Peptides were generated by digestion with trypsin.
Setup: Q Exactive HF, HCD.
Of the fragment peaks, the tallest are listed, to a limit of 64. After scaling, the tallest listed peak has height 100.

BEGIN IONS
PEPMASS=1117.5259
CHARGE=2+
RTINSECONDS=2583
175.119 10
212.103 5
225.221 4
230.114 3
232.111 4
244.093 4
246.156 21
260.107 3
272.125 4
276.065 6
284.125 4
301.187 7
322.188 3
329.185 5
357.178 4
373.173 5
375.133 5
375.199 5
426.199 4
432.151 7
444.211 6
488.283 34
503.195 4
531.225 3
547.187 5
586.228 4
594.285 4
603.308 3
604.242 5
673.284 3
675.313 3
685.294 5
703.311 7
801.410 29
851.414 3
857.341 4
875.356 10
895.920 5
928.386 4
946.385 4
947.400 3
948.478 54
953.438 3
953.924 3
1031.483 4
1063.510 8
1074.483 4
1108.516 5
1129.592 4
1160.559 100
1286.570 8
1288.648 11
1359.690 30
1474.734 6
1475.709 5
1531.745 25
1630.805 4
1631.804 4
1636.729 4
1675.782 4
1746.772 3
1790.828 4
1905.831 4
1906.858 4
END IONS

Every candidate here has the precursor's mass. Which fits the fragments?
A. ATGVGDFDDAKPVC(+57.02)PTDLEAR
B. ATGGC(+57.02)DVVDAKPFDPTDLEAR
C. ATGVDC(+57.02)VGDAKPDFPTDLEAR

Choose C, ATGVDC(+57.02)VGDAKPDFPTDLEAR.

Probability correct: 99%
Assignments: y10+ (1160.56), y8+ (948.48), y4+ (488.28), y12+ (1359.69), y7+ (801.41), y14+ (1531.75), y2+ (246.16), y11+ (1288.65), b9+ (875.36), y1+ (175.12), b13+ (1286.57), y9+ (1063.51), a4+ (301.19), internal-GVDC(+57.02) (432.15), b7+ (703.31), y13+ (1474.73), b5+ (444.21), internal-DC(+57.02) (276.07), b6+ (604.24), y16++ (895.92), p-H2O++ (1108.52), internal-TGVD (373.17), b7-H2O+ (685.29), b3-H2O+ (212.10), b4+ (329.19), internal-VDC(+57.02) (375.13), y3+ (375.20), b6-H2O+ (586.23), b9-H2O+ (857.34), y15+ iso1 (1631.80), y16+ (1790.83), internal-GVD (272.13), internal-GDA (244.09), internal-C(+57.02)V-CO (232.11), b5-H2O+ (426.20), b10+ (946.39), y19++ (1031.48), y15+ (1630.81), b11+ (1074.48), b10-H2O+ (928.39), a7+ (675.31), b17+ (1746.77), y17++ (953.44), internal-C(+57.02)V (260.11), y5+ (603.31), internal-PDFPTD (673.28), b3+ (230.11)